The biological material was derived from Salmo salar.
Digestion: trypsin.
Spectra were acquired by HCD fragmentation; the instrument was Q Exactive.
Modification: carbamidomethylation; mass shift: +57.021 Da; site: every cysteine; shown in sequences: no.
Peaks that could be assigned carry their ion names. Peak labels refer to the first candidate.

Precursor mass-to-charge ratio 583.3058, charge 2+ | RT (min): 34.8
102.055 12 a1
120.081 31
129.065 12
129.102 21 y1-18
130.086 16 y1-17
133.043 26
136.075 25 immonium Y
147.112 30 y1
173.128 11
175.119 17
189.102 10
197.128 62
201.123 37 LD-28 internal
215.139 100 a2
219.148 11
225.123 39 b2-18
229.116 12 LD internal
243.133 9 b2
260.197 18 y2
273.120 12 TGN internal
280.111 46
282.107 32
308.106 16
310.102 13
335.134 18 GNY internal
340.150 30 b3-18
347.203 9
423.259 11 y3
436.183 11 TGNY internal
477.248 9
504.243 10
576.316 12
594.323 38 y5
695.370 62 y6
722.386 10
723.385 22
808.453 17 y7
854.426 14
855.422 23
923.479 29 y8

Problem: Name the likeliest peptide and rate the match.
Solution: ELDLTGNYLK
Confidence: 99%